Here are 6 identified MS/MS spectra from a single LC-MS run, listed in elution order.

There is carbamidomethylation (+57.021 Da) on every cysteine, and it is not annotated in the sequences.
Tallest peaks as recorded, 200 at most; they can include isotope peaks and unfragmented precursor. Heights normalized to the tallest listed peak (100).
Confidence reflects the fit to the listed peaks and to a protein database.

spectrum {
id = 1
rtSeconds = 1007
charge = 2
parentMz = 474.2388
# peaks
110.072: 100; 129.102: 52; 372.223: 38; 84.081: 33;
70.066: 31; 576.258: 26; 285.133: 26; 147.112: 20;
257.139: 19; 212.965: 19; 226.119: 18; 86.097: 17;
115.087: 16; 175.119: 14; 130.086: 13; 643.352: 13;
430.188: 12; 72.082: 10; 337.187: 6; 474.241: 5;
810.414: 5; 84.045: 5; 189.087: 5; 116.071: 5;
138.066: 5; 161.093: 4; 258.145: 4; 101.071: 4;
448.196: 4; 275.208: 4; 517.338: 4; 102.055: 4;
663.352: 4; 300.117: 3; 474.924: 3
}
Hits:
1. HFYQPQK (very high, 99%)
Molecular formula: C45H62N12O11 | Calculated mass: 946.4661 Da | Precursor mass error: -3.2 ppm | Bonds covered: 5 of 6
Identified fragments:
  70.066 Imm-P
  84.045 Imm-Q-NH3
  84.081 Imm-K-NH3
  101.071 Imm-Q
  110.072 Imm-H
  129.102 y1-H2O
  130.086 y1-NH3
  147.112 y1
  226.119 int(QP)
  257.139 a2
  258.145 a2 iso1
  285.133 b2
  372.223 y3
  430.188 b3-H2O
  448.196 b3
  474.241 precursor 2+
  576.258 b4
  663.352 y5
  810.414 y6

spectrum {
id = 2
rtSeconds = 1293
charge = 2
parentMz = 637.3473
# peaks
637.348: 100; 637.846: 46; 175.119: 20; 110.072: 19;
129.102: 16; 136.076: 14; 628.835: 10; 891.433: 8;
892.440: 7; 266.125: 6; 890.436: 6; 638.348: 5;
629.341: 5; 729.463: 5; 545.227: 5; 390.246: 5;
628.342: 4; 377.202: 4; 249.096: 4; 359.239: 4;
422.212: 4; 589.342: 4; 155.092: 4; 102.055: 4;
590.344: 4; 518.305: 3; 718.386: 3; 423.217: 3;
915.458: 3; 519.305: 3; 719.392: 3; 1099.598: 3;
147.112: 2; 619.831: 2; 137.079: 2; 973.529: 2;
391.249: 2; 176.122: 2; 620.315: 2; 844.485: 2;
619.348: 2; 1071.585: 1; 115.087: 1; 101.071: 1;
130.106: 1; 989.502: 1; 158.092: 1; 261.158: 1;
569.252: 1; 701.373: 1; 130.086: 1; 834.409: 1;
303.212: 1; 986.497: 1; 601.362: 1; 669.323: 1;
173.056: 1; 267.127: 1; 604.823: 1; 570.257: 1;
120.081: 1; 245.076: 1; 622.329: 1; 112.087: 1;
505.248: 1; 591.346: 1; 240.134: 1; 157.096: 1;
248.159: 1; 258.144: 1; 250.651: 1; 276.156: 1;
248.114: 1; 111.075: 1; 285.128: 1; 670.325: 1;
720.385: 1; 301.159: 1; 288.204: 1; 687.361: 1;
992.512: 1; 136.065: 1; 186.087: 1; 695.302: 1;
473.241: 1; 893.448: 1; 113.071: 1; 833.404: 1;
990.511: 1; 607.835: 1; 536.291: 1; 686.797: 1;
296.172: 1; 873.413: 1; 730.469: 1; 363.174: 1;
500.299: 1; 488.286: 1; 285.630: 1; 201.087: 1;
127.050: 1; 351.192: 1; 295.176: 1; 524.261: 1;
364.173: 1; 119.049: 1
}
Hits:
1. GSREDKIEALR (very high, 99%)
Molecular formula: C52H92N18O19 | Calculated mass: 1272.6786 Da | Precursor mass error: +1.1 ppm | Bonds covered: 8 of 10 | Taxon: Dreissena polymorpha
Identified fragments:
  102.055 Imm-E
  112.087 Imm-R-NH3
  127.050 b2-H2O
  158.092 y1-NH3
  175.119 y1
  176.122 y1 iso1
  288.204 y2
  301.159 b3
  359.239 y3
  488.286 y4
  545.227 b5
  601.362 y5
  628.342 precursor-H2O 2+
  628.835 precursor-NH3 2+
  629.341 precursor-NH3 2+ iso1
  637.348 precursor 2+
  637.846 precursor 2+ iso1
  638.348 precursor 2+ iso2
  729.463 y6
  730.469 y6 iso1
  844.485 y7
  915.458 b8
  973.529 y8
  986.497 b9

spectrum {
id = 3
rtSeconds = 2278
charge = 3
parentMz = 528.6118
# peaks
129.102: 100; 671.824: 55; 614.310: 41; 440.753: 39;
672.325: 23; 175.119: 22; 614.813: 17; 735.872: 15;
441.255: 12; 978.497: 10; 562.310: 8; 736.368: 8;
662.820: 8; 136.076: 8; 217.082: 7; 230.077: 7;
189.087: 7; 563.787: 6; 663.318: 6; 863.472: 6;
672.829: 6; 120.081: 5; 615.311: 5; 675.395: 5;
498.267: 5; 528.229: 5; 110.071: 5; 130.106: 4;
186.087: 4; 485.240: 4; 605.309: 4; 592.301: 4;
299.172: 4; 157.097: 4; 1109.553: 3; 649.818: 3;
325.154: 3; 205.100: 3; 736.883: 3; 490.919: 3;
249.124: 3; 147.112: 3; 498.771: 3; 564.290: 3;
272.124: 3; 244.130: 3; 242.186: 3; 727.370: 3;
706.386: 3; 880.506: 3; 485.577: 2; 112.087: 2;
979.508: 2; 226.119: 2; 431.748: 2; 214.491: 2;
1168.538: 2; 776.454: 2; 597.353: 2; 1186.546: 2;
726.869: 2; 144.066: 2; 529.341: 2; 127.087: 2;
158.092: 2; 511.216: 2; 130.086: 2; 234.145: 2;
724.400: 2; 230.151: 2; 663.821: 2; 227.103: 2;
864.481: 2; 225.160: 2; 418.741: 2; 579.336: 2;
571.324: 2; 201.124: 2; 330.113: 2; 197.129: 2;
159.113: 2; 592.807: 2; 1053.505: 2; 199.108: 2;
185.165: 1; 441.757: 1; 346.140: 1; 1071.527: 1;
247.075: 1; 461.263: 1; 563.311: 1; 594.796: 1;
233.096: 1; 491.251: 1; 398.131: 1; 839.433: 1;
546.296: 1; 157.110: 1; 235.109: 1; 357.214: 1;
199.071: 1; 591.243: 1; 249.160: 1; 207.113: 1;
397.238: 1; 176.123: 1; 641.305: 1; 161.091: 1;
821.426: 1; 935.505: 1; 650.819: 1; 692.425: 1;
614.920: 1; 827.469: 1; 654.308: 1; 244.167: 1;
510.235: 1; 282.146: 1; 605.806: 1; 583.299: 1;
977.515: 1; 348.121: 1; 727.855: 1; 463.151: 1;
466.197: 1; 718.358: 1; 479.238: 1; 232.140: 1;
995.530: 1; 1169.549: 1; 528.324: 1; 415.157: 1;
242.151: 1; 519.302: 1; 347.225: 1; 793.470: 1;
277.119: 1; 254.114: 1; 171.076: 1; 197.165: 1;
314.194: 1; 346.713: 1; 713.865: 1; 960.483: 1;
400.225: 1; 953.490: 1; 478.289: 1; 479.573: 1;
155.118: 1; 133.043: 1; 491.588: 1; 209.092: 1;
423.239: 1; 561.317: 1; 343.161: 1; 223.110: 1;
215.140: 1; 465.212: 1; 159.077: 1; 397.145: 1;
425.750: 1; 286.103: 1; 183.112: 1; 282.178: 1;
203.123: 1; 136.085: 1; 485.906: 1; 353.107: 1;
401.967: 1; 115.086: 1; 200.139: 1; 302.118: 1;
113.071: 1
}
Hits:
1. IKDTMDSTLTFRR (very high, 99%)
Molecular formula: C67H114N20O22S | Calculated mass: 1582.8137 Da | Precursor mass error: -0.1 ppm | Bonds covered: 11 of 12 | Taxon: Dreissena polymorpha
Identified fragments:
  112.087 Imm-R-NH3
  120.081 Imm-F
  157.110 y1-H2O
  158.092 y1-NH3
  161.091 int(ST-CO)
  171.076 int(ST-H2O)
  175.119 y1
  176.123 y1 iso1
  189.087 int(ST)
  197.129 int(TL-H2O)
  199.071 int(DT-H2O)
  205.100 int(TM-CO)
  215.140 int(TL)
  217.082 int(DT)
  225.160 b2-NH3
  233.096 int(TM)
  242.186 b2
  244.130 int(KD)
  247.075 int(MD)
  249.124 int(TF)
  314.194 y2-NH3
  330.113 int(DTM-H2O)
  346.713 y5 2+
  348.121 int(DTM)
  357.214 b3
  397.238 y6 2+
  431.748 y7-H2O 2+
  440.753 y7 2+
  441.255 y7 2+ iso1
  441.757 y7 2+ iso2
  461.263 y3-NH3
  463.151 int(DTMD)
  478.289 y3
  490.919 y12 3+
  491.251 y12 3+ iso1
  491.588 y12 3+ iso2
  498.267 y8 2+
  498.771 y8 2+ iso1
  562.310 y4-NH3
  563.311 y4-NH3 iso1
  563.787 y9 2+
  564.290 y9 2+ iso1
  579.336 y4
  605.309 y10-H2O 2+
  605.806 y10-H2O 2+ iso1
  614.310 y10 2+
  614.813 y10 2+ iso1
  615.311 y10 2+ iso2
  662.820 y11-H2O 2+
  663.318 y11-H2O 2+ iso1
  663.821 y11-H2O 2+ iso2
  671.824 y11 2+
  672.325 y11 2+ iso1
  672.829 y11 2+ iso2
  675.395 y5-NH3
  692.425 y5
  726.869 y12-H2O 2+
  727.370 y12-H2O 2+ iso1
  735.872 y12 2+
  736.368 y12 2+ iso1
  793.470 y6
  863.472 y7-NH3
  864.481 y7-NH3 iso1
  880.506 y7
  977.515 y8-H2O
  978.497 y8-NH3
  979.508 y8-NH3 iso1
  995.530 y8

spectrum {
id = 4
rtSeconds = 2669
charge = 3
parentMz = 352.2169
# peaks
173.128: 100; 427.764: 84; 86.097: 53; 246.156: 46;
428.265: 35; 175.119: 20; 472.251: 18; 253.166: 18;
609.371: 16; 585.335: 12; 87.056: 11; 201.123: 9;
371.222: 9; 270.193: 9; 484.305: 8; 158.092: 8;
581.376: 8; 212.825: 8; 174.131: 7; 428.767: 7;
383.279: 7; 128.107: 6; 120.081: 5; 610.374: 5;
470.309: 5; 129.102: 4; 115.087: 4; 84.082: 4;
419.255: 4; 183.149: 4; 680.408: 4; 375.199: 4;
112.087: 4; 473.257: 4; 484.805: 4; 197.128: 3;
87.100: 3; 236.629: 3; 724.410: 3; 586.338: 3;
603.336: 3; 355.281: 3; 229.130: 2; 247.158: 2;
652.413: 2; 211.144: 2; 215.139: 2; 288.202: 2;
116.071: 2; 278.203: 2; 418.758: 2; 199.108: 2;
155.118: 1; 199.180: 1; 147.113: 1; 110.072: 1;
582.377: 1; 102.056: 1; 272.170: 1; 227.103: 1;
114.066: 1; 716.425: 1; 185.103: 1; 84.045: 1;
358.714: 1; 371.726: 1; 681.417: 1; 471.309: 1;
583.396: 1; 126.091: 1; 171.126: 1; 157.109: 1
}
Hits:
1. SLLRLPEAR (very high, 99%)
Molecular formula: C46H83N15O13 | Calculated mass: 1053.6295 Da | Precursor mass error: -0.6 ppm | Bonds covered: 8 of 8 | Taxon: Dreissena polymorpha
Identified fragments:
  84.045 Imm-E-H2O
  86.097 Imm-L/I
  87.100 Imm-L/I iso1
  102.056 Imm-E
  112.087 Imm-R-NH3
  157.109 y1-H2O
  158.092 y1-NH3
  173.128 a2
  174.131 a2 iso1
  175.119 y1
  183.149 int(LP-CO)
  199.108 int(PE-CO)
  201.123 b2
  211.144 int(LP)
  227.103 int(PE)
  229.130 y2-NH3
  236.629 y4 2+
  246.156 y2
  247.158 y2 iso1
  270.193 int(LR)
  371.222 y6 2+
  371.726 y6 2+ iso1
  375.199 y3
  383.279 int(LLR)
  418.758 y7-H2O 2+
  419.255 y7-NH3 2+
  427.764 y7 2+
  428.265 y7 2+ iso1
  428.767 y7 2+ iso2
  470.309 b4
  471.309 b4 iso1
  472.251 y4
  473.257 y4 iso1
  484.305 y8 2+
  484.805 y8 2+ iso1
  583.396 b5
  585.335 y5
  586.338 y5 iso1
  724.410 y6-NH3

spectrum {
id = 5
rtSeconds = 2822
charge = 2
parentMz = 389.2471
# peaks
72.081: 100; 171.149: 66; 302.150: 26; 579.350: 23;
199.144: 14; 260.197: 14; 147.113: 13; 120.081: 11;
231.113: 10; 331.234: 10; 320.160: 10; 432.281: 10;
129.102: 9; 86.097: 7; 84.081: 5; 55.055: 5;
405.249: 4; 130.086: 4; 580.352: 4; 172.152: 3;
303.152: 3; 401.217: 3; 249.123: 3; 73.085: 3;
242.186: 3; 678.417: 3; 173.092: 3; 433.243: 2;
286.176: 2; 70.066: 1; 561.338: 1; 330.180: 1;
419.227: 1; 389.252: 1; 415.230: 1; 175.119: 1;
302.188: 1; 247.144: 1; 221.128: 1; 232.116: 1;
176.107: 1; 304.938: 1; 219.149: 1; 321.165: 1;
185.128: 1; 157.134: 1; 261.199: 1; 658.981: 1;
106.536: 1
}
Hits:
1. VVFTALK (very high, 99%)
Molecular formula: C38H64N8O9 | Calculated mass: 776.4796 Da | Precursor mass error: +0.0 ppm | Bonds covered: 6 of 6
Identified fragments:
  72.081 Imm-V
  73.085 Imm-V iso1
  84.081 Imm-K-NH3
  86.097 Imm-L/I
  120.081 Imm-F
  129.102 y1-H2O
  130.086 y1-NH3
  147.113 y1
  157.134 int(AL-CO)
  171.149 a2
  172.152 a2 iso1
  173.092 int(TA)
  185.128 int(AL)
  199.144 b2
  219.149 int(VF-CO)
  221.128 int(FT-CO)
  231.113 int(FT-H2O)
  232.116 int(FT-H2O) iso1
  242.186 y2-H2O
  247.144 int(VF)
  249.123 int(FT)
  260.197 y2
  261.199 y2 iso1
  286.176 int(TAL)
  302.150 int(FTA-H2O)
  303.152 int(FTA-H2O) iso1
  320.160 int(FTA)
  321.165 int(FTA) iso1
  331.234 y3
  419.227 int(VFTA)
  432.281 y4
  433.243 int(FTAL)
  561.338 y5-H2O
  579.350 y5
  580.352 y5 iso1
  678.417 y6

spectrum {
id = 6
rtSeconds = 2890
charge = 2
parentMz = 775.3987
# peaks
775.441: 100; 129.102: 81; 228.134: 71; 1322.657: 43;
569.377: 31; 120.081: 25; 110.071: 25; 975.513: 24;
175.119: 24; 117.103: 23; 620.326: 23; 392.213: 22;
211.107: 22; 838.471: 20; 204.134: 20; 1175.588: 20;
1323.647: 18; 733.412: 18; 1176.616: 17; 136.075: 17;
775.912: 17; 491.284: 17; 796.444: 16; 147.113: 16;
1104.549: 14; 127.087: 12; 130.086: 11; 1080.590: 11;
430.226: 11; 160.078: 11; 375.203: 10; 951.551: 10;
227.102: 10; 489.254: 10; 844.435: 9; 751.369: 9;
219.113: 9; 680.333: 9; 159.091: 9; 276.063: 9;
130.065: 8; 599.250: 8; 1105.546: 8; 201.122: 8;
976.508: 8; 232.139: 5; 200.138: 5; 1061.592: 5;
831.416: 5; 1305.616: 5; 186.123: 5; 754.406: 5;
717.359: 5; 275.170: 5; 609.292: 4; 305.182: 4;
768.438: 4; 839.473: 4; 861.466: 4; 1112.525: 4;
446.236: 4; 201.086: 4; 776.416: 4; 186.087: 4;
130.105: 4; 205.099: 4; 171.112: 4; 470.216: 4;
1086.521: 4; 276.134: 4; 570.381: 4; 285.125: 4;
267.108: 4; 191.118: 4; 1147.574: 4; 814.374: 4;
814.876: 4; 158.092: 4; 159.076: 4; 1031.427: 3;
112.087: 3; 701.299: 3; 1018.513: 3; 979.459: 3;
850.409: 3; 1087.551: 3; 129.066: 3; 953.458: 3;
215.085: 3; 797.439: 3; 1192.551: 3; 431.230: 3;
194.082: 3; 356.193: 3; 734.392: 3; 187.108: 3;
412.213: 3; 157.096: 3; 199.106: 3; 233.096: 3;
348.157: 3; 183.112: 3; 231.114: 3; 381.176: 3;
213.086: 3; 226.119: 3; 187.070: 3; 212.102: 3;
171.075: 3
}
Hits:
1. VQFAENQIEVSGTK (high, 95%)
Molecular formula: C67H108N18O24 | Calculated mass: 1548.7784 Da | Precursor mass error: +2.9 ppm | Bonds covered: 11 of 13
Identified fragments:
  120.081 Imm-F
  129.102 y1-H2O
  130.086 y1-NH3
  130.105 y1-H2O iso1
  147.113 y1
  200.138 a2
  211.107 b2-NH3
  228.134 b2
  305.182 y3
  348.157 int(FAE)
  356.193 int(NQI)
  375.203 b3
  392.213 y4
  446.236 b4
  491.284 y5
  620.326 y6
  733.412 y7
  844.435 y8-NH3
  861.466 y8
  975.513 y9
  976.508 y9 iso1
  1104.549 y10
  1105.546 y10 iso1
  1175.588 y11
  1322.657 y12

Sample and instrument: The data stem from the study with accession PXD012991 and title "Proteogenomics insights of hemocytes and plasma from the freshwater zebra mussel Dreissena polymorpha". The sample was prepared from Dreissena polymorpha. The protease used was trypsin. The mass spectrometer used for acquisition was Q Exactive.